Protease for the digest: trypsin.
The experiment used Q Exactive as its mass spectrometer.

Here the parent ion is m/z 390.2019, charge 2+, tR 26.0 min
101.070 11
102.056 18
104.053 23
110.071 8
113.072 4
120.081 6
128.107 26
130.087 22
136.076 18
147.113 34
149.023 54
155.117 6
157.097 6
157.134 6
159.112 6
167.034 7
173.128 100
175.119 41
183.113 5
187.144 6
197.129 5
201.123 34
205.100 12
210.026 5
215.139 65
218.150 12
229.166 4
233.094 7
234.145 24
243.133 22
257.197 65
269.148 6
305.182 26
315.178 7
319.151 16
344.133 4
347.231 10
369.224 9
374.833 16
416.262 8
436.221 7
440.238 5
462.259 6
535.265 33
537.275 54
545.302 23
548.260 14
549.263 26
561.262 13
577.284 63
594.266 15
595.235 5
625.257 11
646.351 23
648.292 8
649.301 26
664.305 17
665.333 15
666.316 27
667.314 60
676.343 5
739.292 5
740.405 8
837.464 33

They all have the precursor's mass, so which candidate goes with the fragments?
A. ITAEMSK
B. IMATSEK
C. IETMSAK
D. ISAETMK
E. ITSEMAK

Answer: C
Counting the matched b and y ions gives 4 for A, 3 for B, 7 for C, 3 for D and 4 for E.

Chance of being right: 99%
Assigned peaks: 102.06 = imm E, 104.05 = imm M, 130.09 = y1-NH3, 147.11 = y1, 201.12 = y2-NH3, 215.14 = a2, 218.15 = y2, 243.13 = b2, 305.18 = y3, 436.22 = y4, 537.28 = y5, 648.29 = y6-H2O, 666.32 = y6